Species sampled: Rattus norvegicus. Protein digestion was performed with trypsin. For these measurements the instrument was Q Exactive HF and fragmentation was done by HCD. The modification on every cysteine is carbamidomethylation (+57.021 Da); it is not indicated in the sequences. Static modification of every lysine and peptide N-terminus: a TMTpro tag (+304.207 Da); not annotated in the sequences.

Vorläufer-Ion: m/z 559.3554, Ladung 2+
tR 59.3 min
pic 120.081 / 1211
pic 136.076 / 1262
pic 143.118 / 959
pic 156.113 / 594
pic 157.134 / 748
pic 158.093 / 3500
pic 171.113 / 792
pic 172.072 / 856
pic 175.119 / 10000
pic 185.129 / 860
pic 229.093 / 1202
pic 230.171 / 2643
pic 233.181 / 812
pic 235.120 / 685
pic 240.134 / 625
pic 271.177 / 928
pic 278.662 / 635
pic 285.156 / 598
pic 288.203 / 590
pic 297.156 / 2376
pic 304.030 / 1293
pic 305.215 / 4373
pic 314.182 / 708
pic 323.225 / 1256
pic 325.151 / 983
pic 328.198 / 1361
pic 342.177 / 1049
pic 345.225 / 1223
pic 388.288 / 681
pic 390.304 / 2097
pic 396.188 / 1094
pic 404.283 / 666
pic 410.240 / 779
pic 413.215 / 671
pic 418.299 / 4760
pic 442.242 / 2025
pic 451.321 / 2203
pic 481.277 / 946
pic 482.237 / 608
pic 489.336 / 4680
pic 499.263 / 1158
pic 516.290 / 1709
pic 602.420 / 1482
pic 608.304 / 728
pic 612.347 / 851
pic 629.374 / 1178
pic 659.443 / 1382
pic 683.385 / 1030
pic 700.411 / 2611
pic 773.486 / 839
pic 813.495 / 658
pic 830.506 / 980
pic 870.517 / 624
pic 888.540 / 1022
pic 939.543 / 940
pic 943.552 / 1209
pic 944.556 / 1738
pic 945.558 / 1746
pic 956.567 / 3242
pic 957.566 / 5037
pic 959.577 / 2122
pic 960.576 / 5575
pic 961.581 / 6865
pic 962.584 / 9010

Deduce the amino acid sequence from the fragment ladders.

Neutral precursor mass: 1116.696 Da, from m/z 559.3554 at charge 2+.

From a start of water plus a proton (19.018), the y ions read from the C-terminal end:
y1 175.119: +156.101 = R
y2 288.203: +113.084 = L/I
y3 345.225: +57.022 = G
y5 516.290: +171.065 = a gap that may be G + N (this step gives no order)
y6 629.374: +113.084 = L/I
y7 700.411: +71.037 = A
From the final y ion to the whole peptide (MH+): 417.29 = L/I with the terminal +304.21

b ions in order from the N-terminus, measured from a proton (1.007):
b1 418.299: +417.292 = L/I with the terminal +304.21
b2 489.336: +71.037 = A
b3 602.420: +113.084 = L/I
b4 659.443: +57.023 = G
b5 773.486: +114.043 = N
b6 830.506: +57.020 = G
The whole peptide (MH+ - H2O) lies 269.19 above the last b ion, matching a gap that may be L/I + R (this step gives no order)

Peptide match IALGNGLR; calc. mass 1116.694 Da. These steps cannot tell L from I.

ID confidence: very strong
Fragment assignments:
y(1)-NH3: 158.093
y(1): 175.119
internal GNG: 229.093
y(2)-NH3: 271.177
internal LGN: 285.156
y(2): 288.203
cleaved tag: 305.215
y(3)-NH3: 328.198
internal LGNG: 342.177
y(3): 345.225
a(1): 390.304
b(1): 418.299
y(4)-NH3: 442.242
b(2): 489.336
y(5)-NH3: 499.263
y(5): 516.290
b(3): 602.420
y(6)-NH3: 612.347
y(6): 629.374
b(4): 659.443
y(7)-NH3: 683.385
y(7): 700.411
b(5): 773.486
b(6): 830.506